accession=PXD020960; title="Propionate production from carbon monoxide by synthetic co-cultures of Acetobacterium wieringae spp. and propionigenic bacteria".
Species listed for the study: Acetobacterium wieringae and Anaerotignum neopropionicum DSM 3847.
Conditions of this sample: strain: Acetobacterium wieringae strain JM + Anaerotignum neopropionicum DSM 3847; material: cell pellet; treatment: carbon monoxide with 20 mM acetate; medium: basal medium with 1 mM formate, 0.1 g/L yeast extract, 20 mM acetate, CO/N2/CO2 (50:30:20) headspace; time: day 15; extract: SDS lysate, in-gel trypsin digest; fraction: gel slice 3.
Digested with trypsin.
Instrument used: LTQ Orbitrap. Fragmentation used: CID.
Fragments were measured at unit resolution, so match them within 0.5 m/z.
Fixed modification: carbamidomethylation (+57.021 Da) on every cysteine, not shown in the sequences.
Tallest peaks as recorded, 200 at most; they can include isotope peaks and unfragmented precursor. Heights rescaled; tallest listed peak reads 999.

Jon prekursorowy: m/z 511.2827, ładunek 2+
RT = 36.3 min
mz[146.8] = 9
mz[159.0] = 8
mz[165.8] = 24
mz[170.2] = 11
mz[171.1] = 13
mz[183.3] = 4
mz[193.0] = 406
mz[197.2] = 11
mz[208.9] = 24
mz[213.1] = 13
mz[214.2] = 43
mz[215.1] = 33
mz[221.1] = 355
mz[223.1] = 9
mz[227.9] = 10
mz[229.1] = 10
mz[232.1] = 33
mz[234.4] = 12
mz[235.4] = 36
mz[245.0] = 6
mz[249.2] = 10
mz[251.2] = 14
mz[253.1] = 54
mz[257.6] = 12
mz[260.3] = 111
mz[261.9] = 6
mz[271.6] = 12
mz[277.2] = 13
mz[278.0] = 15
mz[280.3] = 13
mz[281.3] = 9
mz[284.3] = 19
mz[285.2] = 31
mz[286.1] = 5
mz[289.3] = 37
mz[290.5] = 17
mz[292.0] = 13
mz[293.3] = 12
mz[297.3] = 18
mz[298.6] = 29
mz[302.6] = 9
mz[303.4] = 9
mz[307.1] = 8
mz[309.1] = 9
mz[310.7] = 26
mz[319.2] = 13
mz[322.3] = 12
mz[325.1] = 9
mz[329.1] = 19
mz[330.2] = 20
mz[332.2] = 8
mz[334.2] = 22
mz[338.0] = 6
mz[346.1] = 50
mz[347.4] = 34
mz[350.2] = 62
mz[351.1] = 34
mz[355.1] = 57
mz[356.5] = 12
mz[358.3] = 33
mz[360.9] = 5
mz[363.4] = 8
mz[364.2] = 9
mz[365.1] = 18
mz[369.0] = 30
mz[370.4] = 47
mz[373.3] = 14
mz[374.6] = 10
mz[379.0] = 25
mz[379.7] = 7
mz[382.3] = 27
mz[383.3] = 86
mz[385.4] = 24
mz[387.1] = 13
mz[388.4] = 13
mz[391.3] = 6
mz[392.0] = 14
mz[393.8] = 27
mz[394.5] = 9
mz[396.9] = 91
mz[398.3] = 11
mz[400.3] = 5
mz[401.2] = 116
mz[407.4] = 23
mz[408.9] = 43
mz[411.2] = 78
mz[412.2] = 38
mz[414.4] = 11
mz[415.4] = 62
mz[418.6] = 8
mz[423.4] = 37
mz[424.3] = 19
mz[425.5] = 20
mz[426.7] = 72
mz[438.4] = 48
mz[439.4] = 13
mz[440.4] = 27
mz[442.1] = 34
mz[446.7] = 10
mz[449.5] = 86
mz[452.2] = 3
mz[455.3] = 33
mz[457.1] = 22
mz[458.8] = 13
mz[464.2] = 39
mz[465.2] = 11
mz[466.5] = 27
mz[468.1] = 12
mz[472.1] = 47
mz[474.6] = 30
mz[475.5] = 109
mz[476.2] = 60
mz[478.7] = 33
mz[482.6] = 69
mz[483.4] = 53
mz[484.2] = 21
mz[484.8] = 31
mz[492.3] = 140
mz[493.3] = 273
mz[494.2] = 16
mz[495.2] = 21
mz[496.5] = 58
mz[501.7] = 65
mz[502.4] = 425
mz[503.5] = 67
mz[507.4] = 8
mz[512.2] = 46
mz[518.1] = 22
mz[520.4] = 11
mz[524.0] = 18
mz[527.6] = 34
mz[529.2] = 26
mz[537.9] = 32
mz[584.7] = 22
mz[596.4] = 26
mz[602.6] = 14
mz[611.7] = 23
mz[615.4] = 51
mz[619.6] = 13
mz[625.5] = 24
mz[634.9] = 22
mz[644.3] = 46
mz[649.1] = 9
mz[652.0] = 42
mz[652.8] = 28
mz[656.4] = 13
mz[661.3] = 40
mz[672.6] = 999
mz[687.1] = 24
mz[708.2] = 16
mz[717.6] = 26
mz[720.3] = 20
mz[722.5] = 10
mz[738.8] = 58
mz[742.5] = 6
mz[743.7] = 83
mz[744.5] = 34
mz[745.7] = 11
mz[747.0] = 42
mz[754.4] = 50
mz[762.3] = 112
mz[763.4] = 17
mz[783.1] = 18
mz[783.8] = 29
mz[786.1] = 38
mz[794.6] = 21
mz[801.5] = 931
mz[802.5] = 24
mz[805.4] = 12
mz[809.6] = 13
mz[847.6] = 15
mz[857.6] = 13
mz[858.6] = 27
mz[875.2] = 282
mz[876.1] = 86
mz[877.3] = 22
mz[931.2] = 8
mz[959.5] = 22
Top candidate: GYEGLELLK (99%)
Elemental formula: C47H76N10O15
Theoretical neutral mass: 1020.5492 Da
Precursor mass error: +1.6 ppm
Cleavages seen: 4 of 8
Protein's organism: Acetobacterium wieringae
Neutral mass: 1020.551 Da
Order taken from the database: G1-Y2, G4-L7
Matched peaks: [(260.3, "y2"), (672.6, "y6"), (801.5, "y7"), (401.2, "y7²⁺"), (221.1, "b2"), (350.2, "b3"), (762.3, "b7"), (875.2, "b8"), (193.0, "a2"), (492.3, "a5"), (763.4, "b7 13C"), (802.5, "y7 13C"), (876.1, "b8 13C")]